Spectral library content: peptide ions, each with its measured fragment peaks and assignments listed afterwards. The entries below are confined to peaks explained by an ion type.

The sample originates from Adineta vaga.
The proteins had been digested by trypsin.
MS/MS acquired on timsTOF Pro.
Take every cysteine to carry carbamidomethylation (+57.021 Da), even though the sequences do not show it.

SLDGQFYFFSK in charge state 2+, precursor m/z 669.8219
(234.146,11) "y2"|(283.144,7) "internal FY-CO"|(301.116,15) "internal DGQ"|(311.140,11) "internal FY"|
(316.152,24) "b3"|(333.157,7) "internal GQF"|(381.214,45) "y3"|(448.184,11) "internal DGQF"|
(458.209,11) "internal FYF"|(483.222,8) "b5-H2O"|(484.206,7) "b5-NH3"|(501.237,11) "b5"|
(528.283,78) "y4"|(648.295,13) "b6"|(660.818,8) "p-H2O 2+"|(691.347,72) "y5"|
(838.414,87) "y6"|(949.451,10) "y7-NH3"|(966.476,18) "y7"|(1006.468,9) "y8-NH3"|
(1023.495,63) "y8"|(1120.512,9) "y9-H2O"|(1121.503,19) "y9-NH3"|(1138.520,100) "y9"
Chance of being right: 0.99